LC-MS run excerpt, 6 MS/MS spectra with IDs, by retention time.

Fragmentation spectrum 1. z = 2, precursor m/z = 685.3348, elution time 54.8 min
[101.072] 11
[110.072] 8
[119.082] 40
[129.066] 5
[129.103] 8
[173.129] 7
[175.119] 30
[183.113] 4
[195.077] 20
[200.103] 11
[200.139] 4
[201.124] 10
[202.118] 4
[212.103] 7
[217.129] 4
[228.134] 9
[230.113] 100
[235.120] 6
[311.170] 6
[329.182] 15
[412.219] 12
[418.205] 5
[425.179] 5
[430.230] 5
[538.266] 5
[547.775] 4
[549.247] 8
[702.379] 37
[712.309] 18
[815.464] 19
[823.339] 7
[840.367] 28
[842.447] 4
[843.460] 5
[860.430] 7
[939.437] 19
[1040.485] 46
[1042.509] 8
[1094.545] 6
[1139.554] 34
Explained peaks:
  175.119 y1 +R
  418.205 y3 +QD
  549.247 y4 +M
  712.309 y5 +Y
  840.367 y6 +Q
  939.437 y7 +V
  1040.485 y8 +T
  1139.554 y9 +V
  230.113 b2 +TQ
  329.182 b3 +V
  430.230 b4 +T
  823.339 y6-NH3
  212.103 b2-H2O
  311.170 b3-H2O
  412.219 b4-H2O
  202.118 a2
  173.129 int(VT-CO)
  183.113 int(VT-H2O)
  200.139 int(QV-CO)
  201.124 int(VT)
  228.134 int(QV)
  101.072 immonium Q
Interpretation: TQVTVQYMQDR picked at isotope +1 (0.90)
Precursor neutral mass: 1368.655 Da (M+1 peak)
Residues whose order the peaks leave open: T1-Q2, Q9-D10

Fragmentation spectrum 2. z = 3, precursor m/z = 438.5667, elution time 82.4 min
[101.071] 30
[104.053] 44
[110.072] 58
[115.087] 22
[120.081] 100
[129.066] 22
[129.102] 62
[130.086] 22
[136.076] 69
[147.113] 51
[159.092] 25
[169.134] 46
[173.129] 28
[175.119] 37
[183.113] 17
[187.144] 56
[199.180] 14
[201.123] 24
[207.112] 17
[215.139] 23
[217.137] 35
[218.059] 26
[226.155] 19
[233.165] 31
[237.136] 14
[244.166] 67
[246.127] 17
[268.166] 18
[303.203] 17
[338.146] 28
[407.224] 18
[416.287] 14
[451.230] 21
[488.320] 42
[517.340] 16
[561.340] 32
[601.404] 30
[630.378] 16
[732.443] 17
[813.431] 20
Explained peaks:
  147.113 y1 +K
  244.166 y2 +P
  407.224 y6++
  129.066 b2 +AG
  129.102 y1-H2O
  130.086 y1-NH3
  226.155 y2-H2O
  207.112 y3-NH3++
  101.071 a2
  110.072 immonium H
  120.081 immonium F
  159.092 immonium W
Interpretation: AGC[+57.0215]LVHVFWPK (0.90)
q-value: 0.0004
Source protein: Mitofusin-1 (Mfn1, Q811U4)
Residues: 154-164
Taxon: Mus musculus
Precursor neutral mass: 1312.678 Da
Residues whose order the peaks leave open: A1-G2, C3-V5, H6-W9

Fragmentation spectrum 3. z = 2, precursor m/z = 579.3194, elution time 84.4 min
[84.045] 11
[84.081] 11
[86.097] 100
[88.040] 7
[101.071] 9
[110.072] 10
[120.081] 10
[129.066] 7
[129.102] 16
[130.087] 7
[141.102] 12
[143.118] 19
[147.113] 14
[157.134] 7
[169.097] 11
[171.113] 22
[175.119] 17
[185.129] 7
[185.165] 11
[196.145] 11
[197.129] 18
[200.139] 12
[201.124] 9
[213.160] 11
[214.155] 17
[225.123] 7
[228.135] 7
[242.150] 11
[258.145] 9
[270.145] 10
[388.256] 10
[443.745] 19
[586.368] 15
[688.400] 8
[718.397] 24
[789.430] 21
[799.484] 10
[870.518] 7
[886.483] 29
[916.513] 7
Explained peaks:
  175.119 y1 +R
  718.397 y6
  789.430 y7 +A
  886.483 y8 +P
  443.745 y8++
  171.113 b2 +GL
  143.118 a2
  101.071 int(AG-CO)
  129.066 int(AG)
  141.102 int(PA-CO)
  169.097 int(PA)
  270.145 int(TPA)
  84.045 immonium E-H2O
  86.097 immonium L/I
Interpretation: GLTPAGMLIER (0.99)
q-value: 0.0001
Source protein: Laminin subunit beta-3 (Lamb3, Q61087)
Residues: 125-135
Taxon: Mus musculus
Precursor neutral mass: 1156.624 Da
Residues whose order the peaks leave open: G1-L2, G6-E10

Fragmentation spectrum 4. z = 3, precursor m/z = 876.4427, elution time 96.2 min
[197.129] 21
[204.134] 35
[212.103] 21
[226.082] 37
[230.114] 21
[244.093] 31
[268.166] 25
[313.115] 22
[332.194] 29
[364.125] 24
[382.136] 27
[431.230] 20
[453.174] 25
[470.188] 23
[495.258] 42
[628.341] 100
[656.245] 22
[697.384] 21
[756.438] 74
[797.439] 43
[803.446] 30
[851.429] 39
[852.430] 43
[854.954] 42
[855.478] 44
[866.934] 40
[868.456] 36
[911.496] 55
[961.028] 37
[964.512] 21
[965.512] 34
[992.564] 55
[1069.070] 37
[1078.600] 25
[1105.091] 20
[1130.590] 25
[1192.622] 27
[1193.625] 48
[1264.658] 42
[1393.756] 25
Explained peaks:
  628.341 y5
  756.438 y6 +K
  992.564 y8 +HV
  1393.756 y12
  697.384 y12++
  797.439 y14++ +SL
  854.954 y15++ +D
  911.496 y16++ +L
  961.028 y17++ +V
  1069.070 y19++ +SE
Interpretation: MNSSASEVLDSLSQSVHVKPENLR (0.90)
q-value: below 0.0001
Source protein: Ubiquitin specific peptidase 19 (Usp19, A0A0A6YX42)
Residues: 1-24
Taxon: Mus musculus
Precursor neutral mass: 2626.306 Da
Residues whose order the peaks leave open: M1-A5, S6-E7, S11-L12, S13-V16, H17-V18, P20-R24

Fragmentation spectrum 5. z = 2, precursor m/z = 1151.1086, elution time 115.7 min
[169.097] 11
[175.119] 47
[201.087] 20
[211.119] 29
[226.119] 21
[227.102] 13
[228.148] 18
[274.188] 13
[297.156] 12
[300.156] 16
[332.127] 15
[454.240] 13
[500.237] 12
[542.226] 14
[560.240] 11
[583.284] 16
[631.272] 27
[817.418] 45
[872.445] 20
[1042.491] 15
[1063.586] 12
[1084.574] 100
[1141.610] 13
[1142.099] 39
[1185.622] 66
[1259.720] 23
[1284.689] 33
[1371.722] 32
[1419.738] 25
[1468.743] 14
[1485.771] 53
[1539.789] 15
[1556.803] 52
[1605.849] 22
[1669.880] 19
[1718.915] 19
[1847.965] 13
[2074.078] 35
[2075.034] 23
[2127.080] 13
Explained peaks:
  175.119 y1 +R
  1063.586 y10
  1259.720 y12 +PV
  1419.738 y13 +C[+57.0215]
  1605.849 y15 +SV
  1718.915 y16 +L
  1847.965 y17 +E
  2074.078 y19 +PE
  228.148 b2 +AR
  454.240 b4 +PE
  583.284 b5 +E
  1042.491 b9
  2127.080 b20
  211.119 b2-NH3
  1142.099 parent-H2O++
Interpretation: ARPEELSVC[+57.0215]PVSGGLSNLLFR (0.90)
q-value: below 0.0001
Precursor neutral mass: 2300.203 Da
Residues whose order the peaks leave open: A1-R2, P3-E4, S7-V8, P10-V11, S12-F20

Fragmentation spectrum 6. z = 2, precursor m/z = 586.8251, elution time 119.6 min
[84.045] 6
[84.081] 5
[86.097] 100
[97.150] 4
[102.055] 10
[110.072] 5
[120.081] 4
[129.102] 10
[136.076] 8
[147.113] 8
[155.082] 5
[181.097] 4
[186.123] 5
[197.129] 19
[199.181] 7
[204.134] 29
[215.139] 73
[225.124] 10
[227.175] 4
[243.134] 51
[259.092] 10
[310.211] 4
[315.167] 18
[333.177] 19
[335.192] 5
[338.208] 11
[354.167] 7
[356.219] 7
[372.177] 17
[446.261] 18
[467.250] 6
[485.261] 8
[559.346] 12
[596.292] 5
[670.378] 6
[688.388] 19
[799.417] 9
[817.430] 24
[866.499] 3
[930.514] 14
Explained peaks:
  147.113 y1 +K
  204.134 y2 +G
  333.177 y3 +E
  446.261 y4 +L
  559.346 y5 +L
  688.388 y6 +E
  817.430 y7 +E
  930.514 y8 +L
  243.134 b2 +EL
  356.219 b3 +L
  485.261 b4 +E
  129.102 y1-H2O
  186.123 y2-H2O
  315.167 y3-H2O
  670.378 y6-H2O
  799.417 y7-H2O
  225.124 b2-H2O
  338.208 b3-H2O
  467.250 b4-H2O
  596.292 b5-H2O
  102.055 a1
  215.139 a2
  199.181 int(LL-CO)
  227.175 int(LL)
  259.092 int(EE)
  354.167 int(LEE-H2O)
  372.177 int(LEE)
  84.045 immonium E-H2O
  84.081 immonium K-NH3
  86.097 immonium L/I
Interpretation: ELLEELLEGK (0.99)
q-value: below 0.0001
Source protein: Cingulin (Cgn, P59242)
Residues: 462-471
Taxon: Mus musculus
Precursor neutral mass: 1171.636 Da
Residues whose order the peaks leave open: E1-L2

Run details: Source organism: Mus musculus. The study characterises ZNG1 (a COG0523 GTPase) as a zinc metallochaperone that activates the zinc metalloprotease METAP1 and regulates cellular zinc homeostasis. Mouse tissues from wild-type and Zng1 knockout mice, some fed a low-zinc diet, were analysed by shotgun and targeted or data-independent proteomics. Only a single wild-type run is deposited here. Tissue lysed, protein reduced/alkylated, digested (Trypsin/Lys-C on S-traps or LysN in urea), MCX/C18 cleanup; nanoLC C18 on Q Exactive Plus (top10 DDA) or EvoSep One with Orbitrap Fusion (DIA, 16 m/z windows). Sample details: genotype: wild type. Digestion was done with trypsin. Ions fragmented via HCD.